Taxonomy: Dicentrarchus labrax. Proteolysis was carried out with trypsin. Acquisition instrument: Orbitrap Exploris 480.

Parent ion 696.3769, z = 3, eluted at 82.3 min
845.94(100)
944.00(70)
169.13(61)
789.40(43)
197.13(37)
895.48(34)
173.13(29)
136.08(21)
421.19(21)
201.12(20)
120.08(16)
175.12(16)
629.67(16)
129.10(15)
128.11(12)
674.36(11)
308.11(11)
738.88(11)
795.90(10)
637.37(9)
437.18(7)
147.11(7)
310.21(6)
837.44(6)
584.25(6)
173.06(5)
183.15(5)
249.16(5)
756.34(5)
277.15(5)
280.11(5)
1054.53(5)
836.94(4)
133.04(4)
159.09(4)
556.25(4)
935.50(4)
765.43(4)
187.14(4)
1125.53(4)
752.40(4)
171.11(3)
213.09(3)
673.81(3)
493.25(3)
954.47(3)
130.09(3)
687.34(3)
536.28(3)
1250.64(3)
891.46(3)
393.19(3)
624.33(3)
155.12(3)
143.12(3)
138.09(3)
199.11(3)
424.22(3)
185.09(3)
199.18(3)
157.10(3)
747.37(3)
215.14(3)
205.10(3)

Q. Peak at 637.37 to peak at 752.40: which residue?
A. A gap of 115.03 fits aspartate (D), residue mass 115.03.

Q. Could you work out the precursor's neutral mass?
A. Evaluating 3 × (m/z − 1.00728) gives 2086.109 Da.

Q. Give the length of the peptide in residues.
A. It has 17 residues.

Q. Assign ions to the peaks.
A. y1+ +R (175.12), y5+ (637.37), y6+ +D (752.40), y8++ +YR (536.28), y10++ +YL (674.36), y11++ +E (738.88), y12++ +T (789.40), y13++ +L (845.94), y14++ +V (895.48), y15++ +P (944.00), y15+++ (629.67), b2+ +VT (201.12), y8-NH3+ (1054.53), y13-H2O++ (836.94), y15-NH3++ (935.50), a2+ (173.13), int(PV-CO) (169.13), int(TP-CO) (171.11), int(LT-CO) (187.14), int(PV) (197.13), int(TP) (199.11), int(LT) (215.14), int(YL-CO) (249.16), int(YL) (277.15), int(PVL) (310.21), Y immonium (136.08), y13-H2O++ M+1 (837.44)

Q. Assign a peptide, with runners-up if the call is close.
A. VTPVLTEYLYRDYISVR
Posterior probability: 0.99
Also possible: n/a